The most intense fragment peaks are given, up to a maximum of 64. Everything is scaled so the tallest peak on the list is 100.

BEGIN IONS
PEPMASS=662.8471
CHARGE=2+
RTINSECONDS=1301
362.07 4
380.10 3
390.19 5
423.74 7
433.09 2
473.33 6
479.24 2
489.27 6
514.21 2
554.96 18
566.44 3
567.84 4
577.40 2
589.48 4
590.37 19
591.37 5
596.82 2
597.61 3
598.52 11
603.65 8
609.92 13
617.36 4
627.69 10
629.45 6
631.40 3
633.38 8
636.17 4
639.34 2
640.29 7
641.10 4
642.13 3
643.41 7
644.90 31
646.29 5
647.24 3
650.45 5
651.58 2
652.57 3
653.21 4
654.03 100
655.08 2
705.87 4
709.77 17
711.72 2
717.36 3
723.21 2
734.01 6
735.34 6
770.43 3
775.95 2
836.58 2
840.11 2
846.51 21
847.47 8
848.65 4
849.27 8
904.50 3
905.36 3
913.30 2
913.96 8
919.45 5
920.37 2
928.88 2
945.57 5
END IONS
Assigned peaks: [(362.07, "b3-18"), (380.10, "b3"), (390.19, "y3"), (479.24, "b4"), (489.27, "y4"), (554.96, "y9^2"), (590.37, "y5"), (591.37, "y5 isotope"), (598.52, "y10^2"), (643.41, "y6-18"), (646.29, "b5-18"), (654.03, "p-18^2"), (717.36, "b6-18"), (735.34, "b6"), (846.51, "y7"), (847.47, "y7 isotope"), (945.57, "y8")]
Possible identities:
* ESYVK[+57.0215]ATVQSR, 0.75
* something unlisted, 0.25

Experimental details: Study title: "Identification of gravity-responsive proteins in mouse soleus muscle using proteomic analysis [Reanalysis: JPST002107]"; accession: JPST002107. Organism: Mus musculus. Enzyme used for proteolysis: trypsin. Acquisition details: instrument LTQ Orbitrap Elite, fragmentation CID. Low-resolution MS/MS; allow 0.5 m/z on fragment masses.